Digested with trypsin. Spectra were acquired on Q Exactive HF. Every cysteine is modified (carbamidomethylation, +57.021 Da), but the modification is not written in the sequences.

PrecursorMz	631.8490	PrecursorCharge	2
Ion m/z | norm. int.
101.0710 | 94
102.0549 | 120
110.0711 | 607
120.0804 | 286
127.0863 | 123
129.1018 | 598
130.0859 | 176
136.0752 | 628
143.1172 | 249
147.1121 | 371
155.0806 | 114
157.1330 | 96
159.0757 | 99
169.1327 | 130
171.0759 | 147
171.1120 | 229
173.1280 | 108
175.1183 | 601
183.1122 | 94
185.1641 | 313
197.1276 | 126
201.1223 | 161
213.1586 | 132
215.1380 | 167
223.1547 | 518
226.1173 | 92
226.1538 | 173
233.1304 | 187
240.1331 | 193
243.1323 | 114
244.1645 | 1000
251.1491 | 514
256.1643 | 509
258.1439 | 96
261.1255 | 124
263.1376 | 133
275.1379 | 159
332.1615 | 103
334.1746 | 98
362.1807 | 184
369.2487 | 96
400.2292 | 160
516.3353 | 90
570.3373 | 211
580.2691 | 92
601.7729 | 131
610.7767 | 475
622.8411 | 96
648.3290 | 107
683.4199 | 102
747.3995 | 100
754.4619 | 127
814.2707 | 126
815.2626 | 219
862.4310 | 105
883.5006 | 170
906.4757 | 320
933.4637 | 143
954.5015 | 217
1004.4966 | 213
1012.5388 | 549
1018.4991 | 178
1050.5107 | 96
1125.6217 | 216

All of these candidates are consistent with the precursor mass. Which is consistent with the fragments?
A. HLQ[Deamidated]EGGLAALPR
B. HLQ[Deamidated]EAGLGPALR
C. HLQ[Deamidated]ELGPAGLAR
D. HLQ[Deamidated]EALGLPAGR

Option D. Match counts for b and y ions: 6 for A, 8 for B, 6 for C and 10 for D.

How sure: confident, 99%
Labelled peaks:
m/z 110.0711: immonium H
m/z 175.1183: y1+
m/z 1012.5388: y10+
m/z 223.1547: a2+
m/z 251.1491: b2+
m/z 1125.6217: y11+
m/z 570.3373: y6+
m/z 362.1807: b3-H2O+
m/z 883.5006: y9+
m/z 400.2292: y4+
m/z 754.4619: y8+
m/z 102.0549: immonium E
m/z 683.4199: y7+
m/z 622.8411: parent-H2O++
m/z 226.1173: internal PAG
m/z 580.2691: b5+